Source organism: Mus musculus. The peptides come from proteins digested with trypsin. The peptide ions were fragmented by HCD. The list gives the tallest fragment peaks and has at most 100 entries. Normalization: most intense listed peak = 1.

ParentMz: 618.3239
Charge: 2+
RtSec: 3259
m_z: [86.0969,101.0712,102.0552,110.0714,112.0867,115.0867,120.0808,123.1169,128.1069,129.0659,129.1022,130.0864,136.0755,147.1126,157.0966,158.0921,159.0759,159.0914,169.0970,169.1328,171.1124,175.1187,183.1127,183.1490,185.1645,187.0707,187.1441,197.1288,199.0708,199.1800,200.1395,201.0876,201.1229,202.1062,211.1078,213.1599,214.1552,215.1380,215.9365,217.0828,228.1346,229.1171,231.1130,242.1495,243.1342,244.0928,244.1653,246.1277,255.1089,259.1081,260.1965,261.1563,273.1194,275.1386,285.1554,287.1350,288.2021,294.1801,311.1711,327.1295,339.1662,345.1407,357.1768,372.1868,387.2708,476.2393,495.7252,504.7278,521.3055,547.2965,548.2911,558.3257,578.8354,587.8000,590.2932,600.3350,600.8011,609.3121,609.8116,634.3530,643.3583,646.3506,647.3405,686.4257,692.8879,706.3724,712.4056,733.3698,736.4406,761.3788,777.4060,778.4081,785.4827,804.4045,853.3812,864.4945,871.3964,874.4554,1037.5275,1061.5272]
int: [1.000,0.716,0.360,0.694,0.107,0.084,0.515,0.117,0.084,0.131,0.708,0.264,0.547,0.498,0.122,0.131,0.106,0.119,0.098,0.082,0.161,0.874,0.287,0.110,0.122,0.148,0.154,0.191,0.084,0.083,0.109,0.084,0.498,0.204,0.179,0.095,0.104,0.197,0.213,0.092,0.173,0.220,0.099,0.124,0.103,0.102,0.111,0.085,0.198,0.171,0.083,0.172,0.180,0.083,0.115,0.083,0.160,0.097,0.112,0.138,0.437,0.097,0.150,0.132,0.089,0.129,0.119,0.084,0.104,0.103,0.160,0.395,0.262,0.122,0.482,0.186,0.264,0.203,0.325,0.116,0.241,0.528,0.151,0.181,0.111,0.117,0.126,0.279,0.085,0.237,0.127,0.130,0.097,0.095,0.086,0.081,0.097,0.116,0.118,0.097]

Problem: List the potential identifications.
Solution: [Acetyl]-RYLDGLTAER, probability 90%

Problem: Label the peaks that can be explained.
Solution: L/I immonium = 86.0969, y1 = 175.1187, Y immonium = 136.0755, y6 = 646.3506, b4 = 590.2932, E immonium = 102.0552, precursor-NH3++ = 609.8116, y7 = 761.3788, precursor-H2O++ = 609.3121, b6-NH3++ = 372.1868, y1-NH3 = 158.0921, y9 = 1037.5275, y8 = 874.4554, R-NH3 immonium = 112.0867, b9 = 1061.5272, y2-NH3 = 287.1350

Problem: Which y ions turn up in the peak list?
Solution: y1, y6, y7, y8 and y9.

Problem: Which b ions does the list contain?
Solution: b4 and b9.